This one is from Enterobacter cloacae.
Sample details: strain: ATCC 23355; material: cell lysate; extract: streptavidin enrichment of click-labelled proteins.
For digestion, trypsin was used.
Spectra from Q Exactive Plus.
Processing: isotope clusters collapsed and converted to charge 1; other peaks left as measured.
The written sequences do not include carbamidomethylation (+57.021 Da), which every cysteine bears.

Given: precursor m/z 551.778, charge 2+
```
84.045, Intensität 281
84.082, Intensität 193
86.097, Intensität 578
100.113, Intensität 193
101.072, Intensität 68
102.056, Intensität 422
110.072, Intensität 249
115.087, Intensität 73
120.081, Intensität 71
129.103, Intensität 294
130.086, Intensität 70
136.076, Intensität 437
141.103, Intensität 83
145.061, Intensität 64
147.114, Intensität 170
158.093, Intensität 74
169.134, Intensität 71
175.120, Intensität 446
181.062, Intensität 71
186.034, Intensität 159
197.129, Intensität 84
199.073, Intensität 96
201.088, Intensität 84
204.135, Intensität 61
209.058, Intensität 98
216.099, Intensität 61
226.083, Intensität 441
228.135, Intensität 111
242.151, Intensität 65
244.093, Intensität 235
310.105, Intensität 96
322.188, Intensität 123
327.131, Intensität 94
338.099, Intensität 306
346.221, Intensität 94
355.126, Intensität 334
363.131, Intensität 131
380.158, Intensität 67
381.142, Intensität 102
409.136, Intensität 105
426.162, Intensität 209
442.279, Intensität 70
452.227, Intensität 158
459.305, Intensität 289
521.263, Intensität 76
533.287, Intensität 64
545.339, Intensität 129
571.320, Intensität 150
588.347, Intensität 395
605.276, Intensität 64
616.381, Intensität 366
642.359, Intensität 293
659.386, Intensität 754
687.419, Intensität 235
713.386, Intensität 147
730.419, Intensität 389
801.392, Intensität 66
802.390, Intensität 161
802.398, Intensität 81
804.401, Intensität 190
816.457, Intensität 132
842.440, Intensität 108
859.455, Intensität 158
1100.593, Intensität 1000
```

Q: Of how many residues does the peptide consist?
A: The peptide is 9 residues long.

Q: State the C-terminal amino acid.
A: The residue is arginine (R).

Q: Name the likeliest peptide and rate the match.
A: ENEAAELK[Carbamyl]R
Chance of being right: 90%

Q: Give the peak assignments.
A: 84.05 is imm(E-H2O), 86.10 is imm(L/I), 102.06 is a1, 158.09 is y1-NH3, 175.12 is y1, 201.09 is internal EA, 216.10 is a2, 226.08 is b2-H2O, 244.09 is b2, 346.22 is y2, 355.13 is b3-H2O, 426.16 is b4-H2O, 442.28 is y3-NH3, 459.31 is y3, 571.32 is y4-NH3, 588.35 is y4, 642.36 is y5-NH3, 659.39 is y5, 730.42 is y6, 842.44 is y7-NH3